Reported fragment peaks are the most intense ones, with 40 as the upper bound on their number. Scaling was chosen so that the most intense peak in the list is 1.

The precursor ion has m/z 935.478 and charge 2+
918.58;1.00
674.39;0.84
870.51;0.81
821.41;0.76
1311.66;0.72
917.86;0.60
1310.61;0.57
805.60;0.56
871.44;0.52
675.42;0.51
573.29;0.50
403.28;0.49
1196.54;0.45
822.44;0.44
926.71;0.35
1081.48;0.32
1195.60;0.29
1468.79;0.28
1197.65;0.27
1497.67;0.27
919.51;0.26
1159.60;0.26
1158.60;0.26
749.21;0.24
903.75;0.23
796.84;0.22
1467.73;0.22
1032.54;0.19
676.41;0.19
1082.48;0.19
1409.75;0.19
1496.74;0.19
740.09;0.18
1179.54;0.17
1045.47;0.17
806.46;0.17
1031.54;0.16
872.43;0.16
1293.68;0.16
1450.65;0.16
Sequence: FLLSVDNFLM(+15.99)TGINNR
Posterior probability: 0.99
Mods: oxidation on M10; Elemental formula: C83H132N22O25S; Calculated mass: 1868.9455 Da; Bonds covered: 10 of 15; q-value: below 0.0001; Precursor neutral mass: 1868.941 Da; Residues whose order the peaks leave open: F1-L2, F8-L9, G12-I13, N14-R16
Annotated peaks: 403.28: y3, 573.29: y5, 674.39: y6, 740.09: y13-H2O(2+), 749.21: y13(2+), 805.60: y14(2+), 821.41: y7, 822.44: y7 13C, 918.58: b8-H2O, 926.71: precursor-H2O(2+), 1031.54: b9-H2O, 1032.54: b9-NH3, 1081.48: y9, 1082.48: y9 13C, 1179.54: b10-NH3, 1195.60: y10, 1196.54: b10, 1197.65: b10 13C, 1293.68: y11-NH3, 1310.61: y11, 1409.75: y12, 1450.65: b13-NH3, 1467.73: b13, 1496.74: y13

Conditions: The study covers Bathymodiolus thermophilus and Bathymodiolus azoricus. The sample: material: gill tissue. Cleavage enzyme: trypsin. Fragment masses are of low resolution, good to about 0.5 m/z.